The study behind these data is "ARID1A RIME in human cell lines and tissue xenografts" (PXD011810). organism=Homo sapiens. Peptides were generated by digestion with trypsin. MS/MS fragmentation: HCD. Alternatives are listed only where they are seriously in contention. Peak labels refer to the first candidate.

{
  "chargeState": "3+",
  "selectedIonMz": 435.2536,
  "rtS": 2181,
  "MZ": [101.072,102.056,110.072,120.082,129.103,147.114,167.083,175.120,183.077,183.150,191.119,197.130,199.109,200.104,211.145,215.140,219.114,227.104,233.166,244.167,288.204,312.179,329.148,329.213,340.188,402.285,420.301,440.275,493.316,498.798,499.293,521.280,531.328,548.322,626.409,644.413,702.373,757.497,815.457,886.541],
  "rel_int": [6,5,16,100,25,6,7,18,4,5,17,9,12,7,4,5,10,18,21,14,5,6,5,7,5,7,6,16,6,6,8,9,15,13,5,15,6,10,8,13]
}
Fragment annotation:
  175.12 y1 +R
  402.29 y3 +VK
  531.33 y4 +E
  644.41 y5 +I
  757.50 y6 +L
  886.54 y7 +E
  219.11 b2 +FA
  498.80 y8-H2O^2
  499.29 y8-NH3^2
  191.12 a2
  200.10 internal-AQ
  329.15 internal-AQE
  101.07 Q immonium
  102.06 E immonium
  120.08 F immonium
Assignment: FAAQELIEVKR
Confidence: confident, 99%
Mods: none; Bond coverage: 7 of 10; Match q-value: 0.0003; Protein: N(6)-adenosine-methyltransferase catalytic subunit METTL3 (METTL3, Q86U44); Residues: 123-133; Organism: Homo sapiens; Measured neutral mass: 1302.739 Da; Order not shown by the fragments: F1-A2, A3-Q4, V9-K10